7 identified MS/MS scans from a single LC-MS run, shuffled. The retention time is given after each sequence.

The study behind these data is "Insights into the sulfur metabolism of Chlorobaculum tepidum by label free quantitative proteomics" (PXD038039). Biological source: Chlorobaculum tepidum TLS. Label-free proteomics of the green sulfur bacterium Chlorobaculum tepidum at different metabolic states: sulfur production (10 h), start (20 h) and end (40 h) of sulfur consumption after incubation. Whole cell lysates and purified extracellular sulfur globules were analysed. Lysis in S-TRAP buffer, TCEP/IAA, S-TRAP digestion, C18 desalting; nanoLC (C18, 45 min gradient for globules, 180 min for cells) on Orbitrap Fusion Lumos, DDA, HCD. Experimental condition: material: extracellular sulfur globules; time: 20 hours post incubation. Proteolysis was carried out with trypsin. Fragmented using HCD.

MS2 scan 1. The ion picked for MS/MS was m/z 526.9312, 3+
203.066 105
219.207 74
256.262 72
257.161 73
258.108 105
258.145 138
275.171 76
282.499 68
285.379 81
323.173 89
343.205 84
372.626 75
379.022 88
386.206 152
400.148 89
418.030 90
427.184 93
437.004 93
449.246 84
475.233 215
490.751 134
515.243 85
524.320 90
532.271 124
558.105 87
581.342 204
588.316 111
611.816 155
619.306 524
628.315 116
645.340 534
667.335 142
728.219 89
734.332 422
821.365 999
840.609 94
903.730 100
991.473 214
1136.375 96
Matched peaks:
  203.066 int(SD)
  257.161 y2-H2O
  258.108 int(QE)
  258.145 y2-NH3
  275.171 y2
  323.173 b6^2
  386.206 y3-H2O
  475.233 b4
  515.243 y4-NH3
  524.320 b5-CH4SO
  532.271 y4
  581.342 b6-CH4SO
  588.316 b5
  619.306 y5
  628.315 b6-NH3
  645.340 b6
  734.332 y6
  821.365 y7
  991.473 y9
ID: M(ox)KQALGLSDSQEQK
Match confidence: confident
Recorded at 26.9 min

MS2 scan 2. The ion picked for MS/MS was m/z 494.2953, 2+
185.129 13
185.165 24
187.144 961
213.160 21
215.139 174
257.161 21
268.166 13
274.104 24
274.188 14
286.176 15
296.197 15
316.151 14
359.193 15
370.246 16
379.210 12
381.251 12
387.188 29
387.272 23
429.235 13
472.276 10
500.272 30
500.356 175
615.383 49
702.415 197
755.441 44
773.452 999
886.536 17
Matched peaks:
  185.129 int(IA)
  185.165 int(LV-CO)
  187.144 a2
  213.160 int(LV)
  215.139 b2
  257.161 y2-NH3
  268.166 b3-H2O
  274.104 int(ASD)
  274.188 y2
  286.176 b3
  316.151 int(SDL)
  370.246 y3-NH3
  387.188 int(IASD)
  387.272 y3
  429.235 int(SDLL)
  500.356 y4
  615.383 y5
  702.415 y6
  755.441 y7-H2O
  773.452 y7
  886.536 y8
ID: TIASDLLVR
Match confidence: confident
Recorded at 40.2 min

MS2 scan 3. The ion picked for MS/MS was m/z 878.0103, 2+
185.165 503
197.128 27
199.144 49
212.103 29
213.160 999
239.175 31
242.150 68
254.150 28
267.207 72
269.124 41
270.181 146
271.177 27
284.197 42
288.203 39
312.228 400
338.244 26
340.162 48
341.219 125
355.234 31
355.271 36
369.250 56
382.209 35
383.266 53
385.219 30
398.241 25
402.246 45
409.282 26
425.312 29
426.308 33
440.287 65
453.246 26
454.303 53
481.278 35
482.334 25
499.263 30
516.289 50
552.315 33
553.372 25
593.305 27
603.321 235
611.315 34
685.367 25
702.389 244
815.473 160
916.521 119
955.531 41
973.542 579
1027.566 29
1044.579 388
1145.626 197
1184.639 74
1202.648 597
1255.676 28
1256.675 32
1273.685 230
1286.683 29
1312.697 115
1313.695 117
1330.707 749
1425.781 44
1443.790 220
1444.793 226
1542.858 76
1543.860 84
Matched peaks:
  185.165 a2
  199.144 int(VV)
  213.160 b2
  242.150 int(LGA)
  270.181 int(VLG)
  271.177 y2-NH3
  288.203 y2
  312.228 b3
  341.219 int(VLGA)
  369.250 int(VVLG)
  385.219 y3-NH3
  402.246 y3
  425.312 b4
  482.334 b5
  499.263 y4-NH3
  516.289 y4
  553.372 b6
  603.321 y5
  685.367 y6-NH3
  702.389 y6
  815.473 y7
  916.521 y8
  955.531 y9-H2O
  973.542 y9
  1044.579 y10
  1145.626 y11
  1184.639 y12-H2O
  1202.648 y12
  1255.676 y13-H2O
  1256.675 y13-H2O M+1
  1273.685 y13
  1312.697 y14-H2O
  1313.695 y14-H2O M+1
  1330.707 y14
  1425.781 y15-H2O
  1443.790 y15
  1444.793 y15 M+1
  1542.858 y16
  1543.860 y16 M+1
ID: IVVLGAGTAGTIVSNNLR
Match confidence: confident
Recorded at 43.6 min

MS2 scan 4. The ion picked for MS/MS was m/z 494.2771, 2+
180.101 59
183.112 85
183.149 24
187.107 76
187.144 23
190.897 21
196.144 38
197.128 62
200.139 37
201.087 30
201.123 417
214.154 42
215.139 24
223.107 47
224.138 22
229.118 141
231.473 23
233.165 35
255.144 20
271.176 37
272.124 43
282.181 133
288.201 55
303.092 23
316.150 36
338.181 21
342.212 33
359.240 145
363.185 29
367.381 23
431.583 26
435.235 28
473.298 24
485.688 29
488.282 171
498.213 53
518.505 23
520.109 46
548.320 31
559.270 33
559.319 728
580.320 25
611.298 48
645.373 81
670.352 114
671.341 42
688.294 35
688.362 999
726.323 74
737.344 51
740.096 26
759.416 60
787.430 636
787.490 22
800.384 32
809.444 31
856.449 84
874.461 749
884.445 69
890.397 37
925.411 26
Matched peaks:
  183.112 b2-H2O
  187.107 int(SV)
  201.087 int(EA)
  201.123 b2
  229.118 int(VE)
  271.176 y2-NH3
  272.124 int(AEA)
  282.181 b3-H2O
  288.201 y2
  316.150 int(SVE)
  342.212 y3-NH3
  359.240 y3
  488.282 y4
  559.319 y5
  611.298 b6-H2O
  670.352 y6-H2O
  671.341 y6-NH3
  688.362 y6
  787.430 y7
  856.449 y8-H2O
  874.461 y8
ID: LSVEAEALR
Match confidence: confident
Recorded at 34.2 min

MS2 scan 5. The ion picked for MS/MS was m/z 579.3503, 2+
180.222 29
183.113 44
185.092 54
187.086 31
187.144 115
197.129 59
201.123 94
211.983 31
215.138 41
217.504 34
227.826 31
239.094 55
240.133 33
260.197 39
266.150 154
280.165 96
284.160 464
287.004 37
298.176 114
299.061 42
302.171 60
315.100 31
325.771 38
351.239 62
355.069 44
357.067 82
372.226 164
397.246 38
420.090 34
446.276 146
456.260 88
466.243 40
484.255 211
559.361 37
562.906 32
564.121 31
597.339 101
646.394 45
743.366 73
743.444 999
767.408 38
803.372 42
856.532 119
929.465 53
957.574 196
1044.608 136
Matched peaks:
  183.113 b2-H2O
  185.092 int(PS)
  187.144 int(TL-CO)
  197.129 int(TL-H2O)
  201.123 b2
  215.138 int(TL)
  260.197 y2
  280.165 int(LPS-H2O)
  284.160 b3-H2O
  298.176 int(LPS)
  302.171 b3
  372.226 y6^2
  397.246 b4-H2O
  446.276 y3
  484.255 int(PSIW)
  559.361 y4
  597.339 int(PSIWI)
  646.394 y5
  743.444 y6
  856.532 y7
  957.574 y8
  1044.608 y9
ID: LSTLPSIWIK
Match confidence: confident
Recorded at 46.5 min

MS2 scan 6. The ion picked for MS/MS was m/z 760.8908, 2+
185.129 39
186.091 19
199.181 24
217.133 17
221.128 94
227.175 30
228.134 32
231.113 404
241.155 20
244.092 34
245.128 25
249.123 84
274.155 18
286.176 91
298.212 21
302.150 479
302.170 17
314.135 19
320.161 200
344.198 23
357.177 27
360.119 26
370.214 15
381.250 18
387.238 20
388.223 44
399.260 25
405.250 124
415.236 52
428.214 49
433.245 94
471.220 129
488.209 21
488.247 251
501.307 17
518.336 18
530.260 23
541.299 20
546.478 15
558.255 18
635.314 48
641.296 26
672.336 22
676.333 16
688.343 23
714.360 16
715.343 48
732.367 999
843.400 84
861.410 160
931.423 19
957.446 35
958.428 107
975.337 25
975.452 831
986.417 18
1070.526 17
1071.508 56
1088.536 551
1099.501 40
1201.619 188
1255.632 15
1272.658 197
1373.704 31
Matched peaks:
  185.129 int(AL)
  199.181 int(LL-CO)
  217.133 int(PF-CO)
  221.128 a2
  227.175 int(LL)
  228.134 int(LN)
  231.113 b2-H2O
  244.092 int(NE)
  245.128 int(PF)
  249.123 b2
  286.176 int(TAL)
  298.212 int(ALL)
  302.150 b3-H2O
  314.135 int(PTD)
  320.161 b3
  357.177 int(LNE)
  399.260 int(TALL)
  405.250 a4
  415.236 b4-H2O
  433.245 b4
  471.220 y4-NH3
  488.247 y4
  558.255 int(PFPTD)
  635.314 y5
  714.360 y6-H2O
  715.343 y6-NH3
  732.367 y6
  843.400 y7-H2O
  861.410 y7
  957.446 y8-H2O
  958.428 y8-NH3
  975.452 y8
  1070.526 y9-H2O
  1071.508 y9-NH3
  1088.536 y9
  1201.619 y10
  1255.632 y11-NH3
  1272.658 y11
  1373.704 y12
ID: FTALLNEPFPTDR
Match confidence: confident
Recorded at 44.1 min

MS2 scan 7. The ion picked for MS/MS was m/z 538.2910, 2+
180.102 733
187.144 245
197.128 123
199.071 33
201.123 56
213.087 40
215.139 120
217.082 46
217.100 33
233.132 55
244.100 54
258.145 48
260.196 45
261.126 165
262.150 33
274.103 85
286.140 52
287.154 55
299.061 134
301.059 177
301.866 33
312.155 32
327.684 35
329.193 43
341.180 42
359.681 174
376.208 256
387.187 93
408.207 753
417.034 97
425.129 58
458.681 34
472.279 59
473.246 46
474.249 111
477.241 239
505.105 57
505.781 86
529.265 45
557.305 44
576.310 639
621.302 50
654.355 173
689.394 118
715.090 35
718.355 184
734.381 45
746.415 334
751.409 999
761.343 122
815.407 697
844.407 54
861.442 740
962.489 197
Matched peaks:
  187.144 a2
  197.128 b2-H2O
  215.139 b2
  262.150 y2
  274.103 int(TDG)
  286.140 int(DGI)
  312.155 b3-H2O
  387.187 b4
  477.241 y4
  576.310 y5
  689.394 y6
  746.415 y7
  861.442 y8
  962.489 y9
ID: LTDGIVTNSR
Match confidence: confident
Recorded at 29.8 min